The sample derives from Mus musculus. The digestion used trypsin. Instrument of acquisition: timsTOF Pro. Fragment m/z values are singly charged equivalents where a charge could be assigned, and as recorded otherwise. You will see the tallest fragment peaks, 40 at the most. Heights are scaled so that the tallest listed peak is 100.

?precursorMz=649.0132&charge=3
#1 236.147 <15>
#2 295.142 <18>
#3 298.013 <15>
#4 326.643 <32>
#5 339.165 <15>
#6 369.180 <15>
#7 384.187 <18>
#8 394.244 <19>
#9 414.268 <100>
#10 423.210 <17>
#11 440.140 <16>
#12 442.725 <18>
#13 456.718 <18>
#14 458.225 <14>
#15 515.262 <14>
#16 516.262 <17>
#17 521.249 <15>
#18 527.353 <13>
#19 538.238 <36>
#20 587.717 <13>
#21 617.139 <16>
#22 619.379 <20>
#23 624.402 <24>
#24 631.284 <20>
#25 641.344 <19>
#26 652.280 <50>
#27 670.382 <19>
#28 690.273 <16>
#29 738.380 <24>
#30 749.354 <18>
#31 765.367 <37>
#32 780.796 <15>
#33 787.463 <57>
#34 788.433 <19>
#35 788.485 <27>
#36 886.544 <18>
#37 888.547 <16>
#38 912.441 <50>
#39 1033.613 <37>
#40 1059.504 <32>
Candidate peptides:
1. REHDNLFFVYPIPLGK | 99%
Formula: C93H137N23O23
Calculated mass: 1944.0258 Da
Explained intensity: 59%
Bond coverage: 10 of 15
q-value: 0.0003
Taxon: Mus musculus
Order not fixed by the main ion series: R1-H3, P13-K16
Labelled peaks: 414.268 y4; 787.463 y7; 912.441 b7; 652.280 b5; 1033.613 y9; 765.367 b6; 538.238 b4; 326.643 b5²⁺; 1059.504 b8; 624.402 y6; 394.244 y7²⁺; 456.718 b7²⁺; 295.142 internal FF; 886.544 y8; 423.210 b3; 521.249 b8-H2O²⁺; 527.353 y5